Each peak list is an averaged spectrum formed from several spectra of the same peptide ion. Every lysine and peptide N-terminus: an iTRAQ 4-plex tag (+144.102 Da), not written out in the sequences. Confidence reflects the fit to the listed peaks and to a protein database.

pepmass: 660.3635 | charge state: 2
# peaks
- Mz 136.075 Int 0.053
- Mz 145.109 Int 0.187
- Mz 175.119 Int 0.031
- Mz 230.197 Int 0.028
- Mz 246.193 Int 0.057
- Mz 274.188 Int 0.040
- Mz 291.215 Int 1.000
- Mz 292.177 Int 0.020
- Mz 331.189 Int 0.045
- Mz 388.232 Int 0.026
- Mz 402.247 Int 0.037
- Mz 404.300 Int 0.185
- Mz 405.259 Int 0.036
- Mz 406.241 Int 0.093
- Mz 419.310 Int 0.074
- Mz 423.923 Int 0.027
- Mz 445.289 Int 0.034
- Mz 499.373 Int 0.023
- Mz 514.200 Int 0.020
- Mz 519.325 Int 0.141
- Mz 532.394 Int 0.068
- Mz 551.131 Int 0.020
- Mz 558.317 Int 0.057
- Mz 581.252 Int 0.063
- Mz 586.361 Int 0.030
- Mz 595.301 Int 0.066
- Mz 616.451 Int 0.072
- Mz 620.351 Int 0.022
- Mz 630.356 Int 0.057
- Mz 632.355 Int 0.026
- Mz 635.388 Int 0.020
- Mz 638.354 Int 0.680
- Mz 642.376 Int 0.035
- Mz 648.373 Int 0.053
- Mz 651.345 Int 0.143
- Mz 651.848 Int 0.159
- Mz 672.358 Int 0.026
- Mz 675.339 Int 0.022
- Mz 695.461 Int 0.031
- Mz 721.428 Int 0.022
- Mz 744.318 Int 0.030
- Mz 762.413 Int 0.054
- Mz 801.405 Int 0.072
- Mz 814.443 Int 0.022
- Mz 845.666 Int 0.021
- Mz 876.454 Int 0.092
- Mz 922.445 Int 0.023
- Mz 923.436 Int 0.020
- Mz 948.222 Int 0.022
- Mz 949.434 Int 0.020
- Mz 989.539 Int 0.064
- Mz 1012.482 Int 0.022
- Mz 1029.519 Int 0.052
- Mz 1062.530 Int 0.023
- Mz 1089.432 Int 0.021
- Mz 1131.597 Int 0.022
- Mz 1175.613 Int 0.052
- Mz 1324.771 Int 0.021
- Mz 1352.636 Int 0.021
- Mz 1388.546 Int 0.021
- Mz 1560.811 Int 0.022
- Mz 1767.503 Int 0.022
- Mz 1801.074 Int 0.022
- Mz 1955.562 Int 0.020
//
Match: WLNNEIDK
Confidence: 0.99
Modified residues: only the fixed ones
Calculated mass: 1318.7125 Da
Intensity explained: 49%
Residues the ladder does not order: none
Peak labels: [(291.215, "y1"), (406.241, "y2"), (519.325, "y3"), (648.373, "y4"), (762.413, "y5"), (876.454, "y6"), (989.539, "y7"), (331.189, "b1"), (558.317, "b3"), (672.358, "b4"), (801.405, "b5"), (1029.519, "b7"), (274.188, "y1-NH3"), (388.232, "y2-H2O"), (630.356, "y4-H2O"), (1012.482, "b7-NH3"), (651.848, "prec-NH3++"), (145.109, "cleaved tag")]

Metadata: The material is from Plasmodium falciparum. The experiment used HCD for fragmentation.